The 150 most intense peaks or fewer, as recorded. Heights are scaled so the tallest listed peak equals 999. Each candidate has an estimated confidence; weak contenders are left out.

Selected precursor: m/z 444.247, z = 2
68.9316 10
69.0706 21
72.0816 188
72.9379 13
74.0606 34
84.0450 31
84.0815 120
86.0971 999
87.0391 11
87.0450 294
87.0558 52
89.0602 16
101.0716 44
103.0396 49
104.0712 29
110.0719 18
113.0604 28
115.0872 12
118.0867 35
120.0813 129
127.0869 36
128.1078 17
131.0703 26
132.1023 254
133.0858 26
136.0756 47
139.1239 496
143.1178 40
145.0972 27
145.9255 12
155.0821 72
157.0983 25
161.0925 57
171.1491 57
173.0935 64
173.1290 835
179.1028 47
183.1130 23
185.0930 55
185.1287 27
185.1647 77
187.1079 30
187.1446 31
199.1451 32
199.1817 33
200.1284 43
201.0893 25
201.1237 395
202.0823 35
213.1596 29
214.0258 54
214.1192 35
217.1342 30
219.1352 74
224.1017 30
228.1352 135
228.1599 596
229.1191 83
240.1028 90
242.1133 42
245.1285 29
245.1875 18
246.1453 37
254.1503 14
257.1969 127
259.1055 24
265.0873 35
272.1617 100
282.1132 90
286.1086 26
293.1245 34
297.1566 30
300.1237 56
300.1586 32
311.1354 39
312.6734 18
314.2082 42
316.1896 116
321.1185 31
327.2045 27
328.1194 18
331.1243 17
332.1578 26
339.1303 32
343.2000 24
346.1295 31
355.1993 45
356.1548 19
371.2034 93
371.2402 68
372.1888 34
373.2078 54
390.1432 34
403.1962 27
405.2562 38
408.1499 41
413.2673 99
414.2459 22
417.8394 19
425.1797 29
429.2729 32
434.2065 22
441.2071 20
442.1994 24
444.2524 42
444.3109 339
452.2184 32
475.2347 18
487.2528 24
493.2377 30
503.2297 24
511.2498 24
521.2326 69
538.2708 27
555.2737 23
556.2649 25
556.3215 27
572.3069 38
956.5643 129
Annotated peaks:
* 132.1023 = y1 +L
* 219.1352 = y2 +S
* 316.1896 = y3 +P
* 373.2078 = y4 +G
* 487.2528 = y5 +N
* 201.1237 = b2 +SL
* 314.2082 = b3 +I
* 572.3069 = b6 +SNG
* 355.1993 = y4-18
* 183.1130 = b2-18
* 555.2737 = b6-17
* 173.1290 = a2
* 224.1017 = internal GPS-18
* 242.1133 = internal GPS
* 259.1055 = internal SNG
* 356.1548 = internal SNGP
* 372.1888 = internal ISNG
* 86.0971 = imm L/I
* 87.0558 = imm N
Sequence: SLISNGPSL
Estimated confidence: 0.99
Alternative assignments: none close
Modified residues: none | Elemental formula: C38H66N10O14 | Share of listed intensity explained: 35% | Backbone bonds with an ion: 7 of 8 | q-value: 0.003 | Protein: AT-rich interactive domain-containing protein 2 (ARID2, Q68CP9) | Location: 1320-1328 | Organism: Homo sapiens | Observed mass: 886.479 Da | Order not shown by the fragments: S1-L2

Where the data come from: The sample was prepared from Homo sapiens. Experimental condition: extract: MHC class I immunoprecipitated peptides. The peptides were not produced by a protease digestion step. The instrument in this experiment was orbitrap.